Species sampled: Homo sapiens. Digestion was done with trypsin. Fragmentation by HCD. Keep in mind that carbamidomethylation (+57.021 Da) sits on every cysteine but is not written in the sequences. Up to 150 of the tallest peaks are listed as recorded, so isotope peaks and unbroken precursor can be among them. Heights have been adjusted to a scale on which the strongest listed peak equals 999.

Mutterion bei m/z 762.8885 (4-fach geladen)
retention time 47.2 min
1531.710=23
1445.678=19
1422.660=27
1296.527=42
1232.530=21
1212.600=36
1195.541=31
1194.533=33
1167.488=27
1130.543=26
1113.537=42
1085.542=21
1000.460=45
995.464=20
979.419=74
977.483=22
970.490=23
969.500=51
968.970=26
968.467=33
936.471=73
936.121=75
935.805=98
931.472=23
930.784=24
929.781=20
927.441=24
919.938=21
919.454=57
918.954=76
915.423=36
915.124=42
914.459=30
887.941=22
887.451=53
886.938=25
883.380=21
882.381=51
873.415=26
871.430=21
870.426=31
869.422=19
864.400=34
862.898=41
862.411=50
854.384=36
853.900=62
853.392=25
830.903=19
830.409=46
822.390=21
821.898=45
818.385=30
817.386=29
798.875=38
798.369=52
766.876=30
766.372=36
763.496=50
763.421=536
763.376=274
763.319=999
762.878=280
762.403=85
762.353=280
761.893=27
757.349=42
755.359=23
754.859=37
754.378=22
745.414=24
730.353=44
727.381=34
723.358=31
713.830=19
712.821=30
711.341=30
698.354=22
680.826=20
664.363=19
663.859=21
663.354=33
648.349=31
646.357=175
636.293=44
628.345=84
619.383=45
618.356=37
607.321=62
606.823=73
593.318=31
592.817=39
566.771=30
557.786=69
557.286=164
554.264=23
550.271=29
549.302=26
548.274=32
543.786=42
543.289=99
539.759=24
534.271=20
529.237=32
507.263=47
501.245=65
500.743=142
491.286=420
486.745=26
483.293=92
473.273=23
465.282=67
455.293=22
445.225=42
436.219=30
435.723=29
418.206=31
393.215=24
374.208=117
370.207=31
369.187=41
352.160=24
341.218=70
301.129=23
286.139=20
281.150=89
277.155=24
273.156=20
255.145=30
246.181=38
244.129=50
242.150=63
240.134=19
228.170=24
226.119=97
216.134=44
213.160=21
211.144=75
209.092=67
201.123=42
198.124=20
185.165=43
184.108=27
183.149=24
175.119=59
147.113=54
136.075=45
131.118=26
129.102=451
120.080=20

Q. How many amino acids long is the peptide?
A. Number of residues: 28.

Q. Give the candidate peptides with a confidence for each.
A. {"DKGTGREQQIVIQSSGGLSKDDIENM[Oxidation]VK": 0.99}

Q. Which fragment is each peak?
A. y1-H2O at 129.102 | y1 at 147.113 | a2 at 216.134 | b2-H2O at 226.119 | y2-H2O at 228.170 | b2 at 244.129 | y2 at 246.181 | a3 at 273.156 | QIV internal at 341.218 | QQI internal at 370.207 | y3 at 393.215 | b9(2+) at 500.743 | b9(2+)+i at 501.245 | y4 at 507.263 | b15(3+) at 543.289 | b10-H2O(2+) at 548.274 | y9(2+) at 554.264 | b10(2+) at 557.286 | b10(2+)+i at 557.786 | b11(2+) at 606.823 | b11(2+)+i at 607.321 | y5 at 636.293 | b12(2+) at 663.354 | b12(2+)+i at 663.859 | b12(2+)+2i at 664.363 | y13(2+) at 711.341 | b13(2+) at 727.381 | y14(2+) at 754.859 | y14(2+)+i at 755.359 | y15(2+) at 798.369 | y15(2+)+i at 798.875 | y16-CH4SO(2+) at 830.409 | y16-CH4SO(2+)+i at 830.903 | y16-H2O(2+) at 853.392 | y16-NH3(2+) at 853.900 | y16(2+) at 862.411 | y7 at 864.400 | y17(2+) at 918.954 | y17(2+)+i at 919.454 | y26(3+) at 935.805 | b9 at 1000.460